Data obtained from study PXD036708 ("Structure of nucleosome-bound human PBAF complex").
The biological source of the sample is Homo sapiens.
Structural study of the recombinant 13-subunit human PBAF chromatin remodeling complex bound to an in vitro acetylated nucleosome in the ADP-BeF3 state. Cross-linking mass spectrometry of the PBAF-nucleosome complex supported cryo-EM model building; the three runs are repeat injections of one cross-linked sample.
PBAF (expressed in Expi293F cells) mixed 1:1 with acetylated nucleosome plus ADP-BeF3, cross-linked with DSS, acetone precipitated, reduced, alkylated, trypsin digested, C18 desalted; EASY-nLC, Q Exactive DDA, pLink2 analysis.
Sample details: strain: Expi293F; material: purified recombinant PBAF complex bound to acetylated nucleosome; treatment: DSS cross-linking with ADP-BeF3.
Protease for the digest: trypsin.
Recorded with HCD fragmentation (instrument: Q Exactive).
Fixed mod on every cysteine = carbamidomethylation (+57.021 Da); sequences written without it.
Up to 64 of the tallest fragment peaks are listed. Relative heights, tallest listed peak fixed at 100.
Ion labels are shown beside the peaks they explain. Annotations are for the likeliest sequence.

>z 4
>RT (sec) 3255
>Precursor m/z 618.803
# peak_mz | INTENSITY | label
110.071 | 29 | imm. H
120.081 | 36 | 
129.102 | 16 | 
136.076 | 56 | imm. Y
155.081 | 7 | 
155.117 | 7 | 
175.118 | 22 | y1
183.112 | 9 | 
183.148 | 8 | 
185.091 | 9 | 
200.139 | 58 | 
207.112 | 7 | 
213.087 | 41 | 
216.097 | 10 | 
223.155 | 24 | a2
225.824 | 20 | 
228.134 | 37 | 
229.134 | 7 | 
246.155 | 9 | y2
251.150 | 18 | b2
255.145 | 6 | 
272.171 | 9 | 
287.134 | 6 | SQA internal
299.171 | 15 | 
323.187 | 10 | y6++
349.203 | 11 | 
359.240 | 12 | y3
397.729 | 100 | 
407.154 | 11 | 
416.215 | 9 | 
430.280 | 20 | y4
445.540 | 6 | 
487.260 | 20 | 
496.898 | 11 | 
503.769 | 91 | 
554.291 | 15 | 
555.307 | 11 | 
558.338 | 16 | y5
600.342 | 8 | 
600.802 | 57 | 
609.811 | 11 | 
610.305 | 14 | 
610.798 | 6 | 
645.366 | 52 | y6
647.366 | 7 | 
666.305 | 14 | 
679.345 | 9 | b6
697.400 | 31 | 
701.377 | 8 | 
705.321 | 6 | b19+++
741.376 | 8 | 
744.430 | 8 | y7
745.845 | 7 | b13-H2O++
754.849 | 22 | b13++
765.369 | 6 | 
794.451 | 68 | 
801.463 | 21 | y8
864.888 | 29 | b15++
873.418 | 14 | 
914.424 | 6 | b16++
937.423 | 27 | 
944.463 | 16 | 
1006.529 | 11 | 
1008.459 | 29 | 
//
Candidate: HIIEN(+0.98)AKQDVDDEYGVSQALAR [high]
Modified residues: deamidation on N5
Molecular formula: C105H166N30O39
Calculated mass: 2471.1928 Da
Bond coverage: 11 of 21
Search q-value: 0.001
Protein: SWI/SNF-related matrix-associated actin-dependent regulator of chromatin subfamily A member 4 (SMARCA4, P51532)
Protein's organism: Homo sapiens
Precursor neutral mass: 2471.183 Da